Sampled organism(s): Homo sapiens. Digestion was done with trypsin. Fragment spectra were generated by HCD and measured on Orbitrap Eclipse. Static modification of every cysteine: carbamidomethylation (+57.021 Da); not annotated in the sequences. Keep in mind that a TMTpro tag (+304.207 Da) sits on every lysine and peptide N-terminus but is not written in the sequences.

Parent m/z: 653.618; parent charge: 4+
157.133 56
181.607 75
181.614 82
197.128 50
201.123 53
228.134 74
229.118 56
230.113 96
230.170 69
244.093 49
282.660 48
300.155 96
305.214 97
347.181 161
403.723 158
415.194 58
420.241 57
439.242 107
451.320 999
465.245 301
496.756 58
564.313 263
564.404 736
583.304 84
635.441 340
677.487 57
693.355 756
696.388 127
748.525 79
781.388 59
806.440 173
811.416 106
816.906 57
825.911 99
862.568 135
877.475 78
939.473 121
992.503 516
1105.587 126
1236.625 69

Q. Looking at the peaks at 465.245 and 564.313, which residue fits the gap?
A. The distance between the peaks is 99.068, which fits the residue mass of valine (V), 99.068.

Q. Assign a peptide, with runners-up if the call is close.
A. CVELADLMTQNAVNLAIK (prob. 0.99)

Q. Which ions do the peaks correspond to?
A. internal VE-CO at 201.123, internal NL at 228.134, internal VE at 229.118, internal TQ at 230.113, internal LAD at 300.155, whole tag at 305.214, internal TQNA at 415.194, y1 at 451.320, b1 at 465.245, b2 at 564.313, y2 at 564.404, y3 at 635.441, b3 at 693.355, y4 at 748.525, b4 at 806.440, y5 at 862.568, b5 at 877.475, b6 at 992.503, b7 at 1105.587, b8 at 1236.625
Probably co-isolated: DYLDQLTQILK (3+, m/z 653.39): b2 at 583.304, y3 at 677.487, b3 at 696.388, b4 at 811.416, b5 at 939.473